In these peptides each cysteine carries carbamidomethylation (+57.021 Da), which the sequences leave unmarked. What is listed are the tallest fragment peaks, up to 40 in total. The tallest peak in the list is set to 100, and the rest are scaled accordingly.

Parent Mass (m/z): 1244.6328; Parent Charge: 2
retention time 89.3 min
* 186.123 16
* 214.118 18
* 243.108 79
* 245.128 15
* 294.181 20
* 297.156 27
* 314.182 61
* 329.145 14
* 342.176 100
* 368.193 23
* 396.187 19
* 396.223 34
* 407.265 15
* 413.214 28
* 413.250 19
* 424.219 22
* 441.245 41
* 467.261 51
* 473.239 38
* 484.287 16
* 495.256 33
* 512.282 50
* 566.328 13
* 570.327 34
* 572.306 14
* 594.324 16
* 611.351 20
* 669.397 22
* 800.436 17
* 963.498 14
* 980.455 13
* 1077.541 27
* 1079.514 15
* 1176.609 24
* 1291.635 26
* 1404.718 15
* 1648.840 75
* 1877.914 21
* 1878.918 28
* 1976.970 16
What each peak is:
294.181 y2
407.265 y3
570.327 y4
669.397 y5
800.436 y6
963.498 y7
1077.541 y8
1176.609 y9
1291.635 y10
1404.718 y11
1648.840 y13
1877.914 y15
1976.970 y16
243.108 b3
342.176 b4
441.245 b5
512.282 b6
611.351 b7
424.219 b5-NH3
495.256 b6-NH3
594.324 b7-NH3
314.182 a4
413.250 a5
484.287 a6
186.123 internal NV-CO
214.118 internal NV
245.128 internal PF
329.145 internal VND
473.239 internal DPFI
572.306 internal PFIDV
1878.918 y15 M+1
Putative peptide: GANVVAVNDPFIDVNYMVYLFK
How sure: 0.99
Mods: none
Molecular formula: C117H174N26O32S
Precursor mass error: +0.1 ppm
Explained intensity: 81%
Backbone bonds with an ion: 16 of 21
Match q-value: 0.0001
Protein: Glyceraldehyde-3-phosphate dehydrogenase 2 (Gapdh2, P07487)
Protein positions: 24-45
Neutral mass: 2487.251 Da
Stretches of unproven order: G1-N3, N8-D9, P10-F11, F21-K22

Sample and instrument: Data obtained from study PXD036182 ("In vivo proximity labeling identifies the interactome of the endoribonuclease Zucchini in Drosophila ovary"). Sampled organism(s): Drosophila melanogaster. Sample conditions: material: ovary; genotype: transgenic Zucchini-TurboID; treatment: bait: Zucchini-TurboID; extract: streptavidin-enriched biotinylated peptides. Digest: trypsin. Setup: Orbitrap Eclipse, HCD.